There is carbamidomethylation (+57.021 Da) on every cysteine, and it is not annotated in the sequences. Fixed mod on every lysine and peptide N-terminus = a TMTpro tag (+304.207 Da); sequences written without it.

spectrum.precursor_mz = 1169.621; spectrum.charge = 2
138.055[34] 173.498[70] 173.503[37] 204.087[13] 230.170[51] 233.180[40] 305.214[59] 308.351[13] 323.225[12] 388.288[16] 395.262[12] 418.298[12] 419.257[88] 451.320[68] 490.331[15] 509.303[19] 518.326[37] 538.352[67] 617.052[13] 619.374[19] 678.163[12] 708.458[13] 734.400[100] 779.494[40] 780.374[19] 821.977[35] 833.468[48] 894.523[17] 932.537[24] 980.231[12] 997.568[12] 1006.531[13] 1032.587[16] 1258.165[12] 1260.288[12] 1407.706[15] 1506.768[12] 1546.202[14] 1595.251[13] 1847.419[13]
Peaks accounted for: 451.320 y1, 538.352 y2, 708.458 y4, 779.494 y5, 894.523 y6, 419.257 b1, 518.326 b2, 619.374 b3, 734.400 b4, 833.468 b5, 932.537 b6, 780.374 b11++, 490.331 a2, 305.214 tag ion
Likeliest peptide: NVTDVVNTCHDAGISK (confidence 99%)
Modified residues: only the fixed ones | Elemental formula: C86[13C]14H166N24[15N]4O33S | Matched intensity: 54% | Backbone bonds with an ion: 11 of 15 | Protein's organism: Rattus norvegicus | Neutral mass: 2337.227 Da | Order taken from the database: N7-H10, G13-I14

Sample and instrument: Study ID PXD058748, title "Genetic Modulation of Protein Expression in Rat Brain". Sample species: Rattus norvegicus. Sample details: material: whole brain. Protein cleavage by trypsin. Instrument used: Orbitrap Fusion. Fragmentation used: HCD.